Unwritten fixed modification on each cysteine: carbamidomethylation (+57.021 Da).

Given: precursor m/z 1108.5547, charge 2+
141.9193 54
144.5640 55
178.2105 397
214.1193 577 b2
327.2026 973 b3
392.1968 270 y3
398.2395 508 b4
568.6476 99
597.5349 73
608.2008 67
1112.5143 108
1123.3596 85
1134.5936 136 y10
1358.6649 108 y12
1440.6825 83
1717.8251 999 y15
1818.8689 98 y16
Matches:
1. (+43.01)-GILATPDFSHTGELQTLNMK: 0.40
2. another sequence or form: 0.60
Neutral mass: 2215.095 Da

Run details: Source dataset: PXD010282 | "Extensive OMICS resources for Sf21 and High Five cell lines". Organisms in this study: Spodoptera frugiperda and Trichoplusia ni. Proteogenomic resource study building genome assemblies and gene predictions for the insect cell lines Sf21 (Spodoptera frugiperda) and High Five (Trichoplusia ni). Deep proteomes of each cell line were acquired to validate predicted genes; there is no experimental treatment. Conditions of this sample: strain: High Five; material: cells; extract: tryptic peptides, high pH reversed-phase prefractionated; method: MaxQuant Andromeda peak list, HCD FTMS. Enzymatic digestion was performed using trypsin. Fragment peaks have been charge-reduced to 1+ wherever their charge could be determined.